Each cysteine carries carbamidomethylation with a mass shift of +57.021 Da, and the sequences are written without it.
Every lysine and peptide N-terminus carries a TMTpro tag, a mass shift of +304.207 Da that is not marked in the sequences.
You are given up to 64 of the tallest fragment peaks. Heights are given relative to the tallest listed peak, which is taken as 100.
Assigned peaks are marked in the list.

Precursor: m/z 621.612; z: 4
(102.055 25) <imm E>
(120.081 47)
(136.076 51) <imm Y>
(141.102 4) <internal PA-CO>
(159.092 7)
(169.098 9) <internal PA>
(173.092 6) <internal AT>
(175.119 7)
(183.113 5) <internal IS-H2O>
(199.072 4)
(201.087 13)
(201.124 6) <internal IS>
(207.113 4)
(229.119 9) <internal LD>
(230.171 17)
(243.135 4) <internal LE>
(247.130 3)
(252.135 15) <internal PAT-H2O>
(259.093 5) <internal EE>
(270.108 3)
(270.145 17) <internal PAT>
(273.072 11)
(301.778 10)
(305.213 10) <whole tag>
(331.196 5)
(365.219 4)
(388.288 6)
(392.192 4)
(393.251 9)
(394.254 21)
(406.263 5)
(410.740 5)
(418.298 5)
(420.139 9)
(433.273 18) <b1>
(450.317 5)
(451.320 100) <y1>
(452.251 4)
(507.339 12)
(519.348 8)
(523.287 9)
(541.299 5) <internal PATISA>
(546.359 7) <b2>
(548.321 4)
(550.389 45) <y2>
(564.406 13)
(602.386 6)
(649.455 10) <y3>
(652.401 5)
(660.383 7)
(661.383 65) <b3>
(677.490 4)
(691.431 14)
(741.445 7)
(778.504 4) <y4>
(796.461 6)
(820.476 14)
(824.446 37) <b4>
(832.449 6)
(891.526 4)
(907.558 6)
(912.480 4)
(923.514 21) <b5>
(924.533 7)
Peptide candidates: {"QLDYVPATISALEEVVK": "firm, 99%"}
Calculated monoisotopic mass: 2482.4180 Da | Intensity explained: 58% | Bonds covered: 9 of 16 | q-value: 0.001 | Order not fixed by the main ion series: P6-E13

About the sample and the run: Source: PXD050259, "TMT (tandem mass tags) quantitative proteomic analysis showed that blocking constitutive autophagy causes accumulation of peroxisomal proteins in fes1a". The specimen is from Arabidopsis thaliana. Sample details: material: seedlings; medium: MS solid medium. Digest: trypsin. Recorded with HCD fragmentation (instrument: Q Exactive HF).